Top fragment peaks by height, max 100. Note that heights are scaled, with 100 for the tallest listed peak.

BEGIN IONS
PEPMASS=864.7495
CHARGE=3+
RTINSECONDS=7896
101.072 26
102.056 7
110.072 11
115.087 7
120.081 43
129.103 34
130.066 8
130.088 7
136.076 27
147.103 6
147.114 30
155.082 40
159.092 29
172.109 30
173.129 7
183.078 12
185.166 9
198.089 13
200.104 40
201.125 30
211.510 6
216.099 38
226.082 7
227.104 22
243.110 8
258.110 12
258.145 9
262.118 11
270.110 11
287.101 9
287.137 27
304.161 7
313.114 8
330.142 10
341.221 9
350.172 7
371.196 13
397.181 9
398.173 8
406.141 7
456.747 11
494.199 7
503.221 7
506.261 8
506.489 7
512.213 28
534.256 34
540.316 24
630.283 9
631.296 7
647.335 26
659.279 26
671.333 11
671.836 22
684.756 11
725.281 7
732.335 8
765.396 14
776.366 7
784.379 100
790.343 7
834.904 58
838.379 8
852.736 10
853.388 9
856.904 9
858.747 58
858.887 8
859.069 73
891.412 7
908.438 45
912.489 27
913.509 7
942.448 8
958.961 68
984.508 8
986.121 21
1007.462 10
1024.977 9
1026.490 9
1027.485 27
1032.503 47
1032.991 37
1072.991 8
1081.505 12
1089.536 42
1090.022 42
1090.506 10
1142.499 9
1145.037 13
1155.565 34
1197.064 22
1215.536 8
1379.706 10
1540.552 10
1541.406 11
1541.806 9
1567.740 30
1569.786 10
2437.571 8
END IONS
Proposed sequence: QASQNFTFTPEWGADLRTEHEK
Assignment confidence: 99%
Monoisotopic mass: 2591.2041 Da | Explained intensity: 62% | Cleavages seen: 13 of 21 | Protein's organism: Homo sapiens | Observed mass: 2591.227 Da | Residues the ladder does not order: Q1-A2, P10-E11, G13-D15, L16-E19, H20-E21
Fragment matches:
- 101.072: a1
- 102.056: immonium E
- 110.072: immonium H
- 120.081: immonium F
- 129.103: y1-H2O
- 130.066: y2-NH3++
- 130.088: y1-NH3
- 147.114: y1
- 159.092: immonium W
- 172.109: a2
- 183.078: b2-NH3
- 198.089: int. SQ-H2O
- 200.104: b2
- 216.099: int. SQ
- 227.104: int. PE
- 243.110: int. QN
- 258.145: y2-H2O
- 262.118: int. NF
- 270.110: b3-NH3
- 287.137: b3
- 330.142: int. SQN
- 350.172: int. TFT
- 397.181: b4-H2O
- 398.173: b4-NH3
- 456.747: y7++
- 512.213: b5-NH3
- 659.279: b6-NH3
- 671.333: y11++
- 784.379: y13++
- 834.904: y14++
- 858.747: prec-H2O+++
- 859.069: prec-NH3+++
- 908.438: y15++
- 912.489: y7
- 958.961: y16++
- 1007.462: b9-H2O
- 1032.503: y17++
- 1081.505: b19-H2O++
- 1089.536: y18++
- 1090.506: b19++
- 1145.037: y19-NH3++
- 1155.565: y10
- 1197.064: y20++
- 1567.740: y13

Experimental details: Taxon: Homo sapiens. Recorded for this sample: method: Q Exactive, LC-MS/MS. Peptides were produced with trypsin as the protease. Fragmentation by HCD.